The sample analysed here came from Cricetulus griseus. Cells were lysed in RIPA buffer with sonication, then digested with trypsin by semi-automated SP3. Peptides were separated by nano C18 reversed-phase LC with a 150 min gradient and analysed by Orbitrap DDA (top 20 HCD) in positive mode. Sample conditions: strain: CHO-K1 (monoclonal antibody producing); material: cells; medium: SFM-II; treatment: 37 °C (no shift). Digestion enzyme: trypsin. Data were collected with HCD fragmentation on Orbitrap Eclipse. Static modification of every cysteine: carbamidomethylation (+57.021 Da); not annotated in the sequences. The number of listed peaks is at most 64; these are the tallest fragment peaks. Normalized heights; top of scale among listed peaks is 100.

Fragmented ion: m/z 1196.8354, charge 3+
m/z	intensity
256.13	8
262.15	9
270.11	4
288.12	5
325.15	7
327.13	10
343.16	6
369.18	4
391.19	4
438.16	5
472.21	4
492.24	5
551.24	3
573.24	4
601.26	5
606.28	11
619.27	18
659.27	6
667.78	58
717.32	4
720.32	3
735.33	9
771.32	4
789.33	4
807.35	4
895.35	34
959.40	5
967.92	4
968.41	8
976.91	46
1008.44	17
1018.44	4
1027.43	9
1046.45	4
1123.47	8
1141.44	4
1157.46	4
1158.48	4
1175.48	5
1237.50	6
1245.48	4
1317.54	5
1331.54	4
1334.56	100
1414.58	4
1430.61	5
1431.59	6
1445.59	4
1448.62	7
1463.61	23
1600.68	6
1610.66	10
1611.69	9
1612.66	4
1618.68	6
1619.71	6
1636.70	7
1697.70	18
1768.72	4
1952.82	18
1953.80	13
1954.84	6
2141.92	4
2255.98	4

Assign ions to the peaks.
y2 262.15; y3 391.19; y4 492.24; y5 606.28; y6 735.33; y7 895.35; y8 1008.44; y9 1123.47; y10 1237.50; y11 1334.56; y11^2 667.78; y12 1463.61; y13 1610.66; y14 1697.70; y15 1768.72; y17 1952.82; y17^2 976.91; y18^2 1027.43; b3 288.12; b9 959.40; b10 1046.45; b11 1175.48; b14 1448.62; b16 1636.70; y6-H2O 717.32; y11-NH3 1317.54; y11-NH3^2 659.27; y12-H2O 1445.59; y17-H2O^2 967.92; y17-NH3^2 968.41; y18-H2O^2 1018.44; b3-H2O 270.11; b4-H2O 369.18; b11-H2O 1157.46; b11-NH3 1158.48; b12-NH3 1245.48; b13-H2O 1331.54; b14-H2O 1430.61; b14-NH3 1431.59; b16-H2O 1618.68; internal-PSA 256.13; internal-PND 327.13; internal-NDI 343.16; internal-PSASFE 619.27

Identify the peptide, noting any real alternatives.
1. GETVTNDNQSESSVSTPSASFEPNDICENTESR - 99%

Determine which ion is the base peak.
Peak m/z 1334.56 -> y11: the last 11 residues (PNDICENTESR), charge 1+.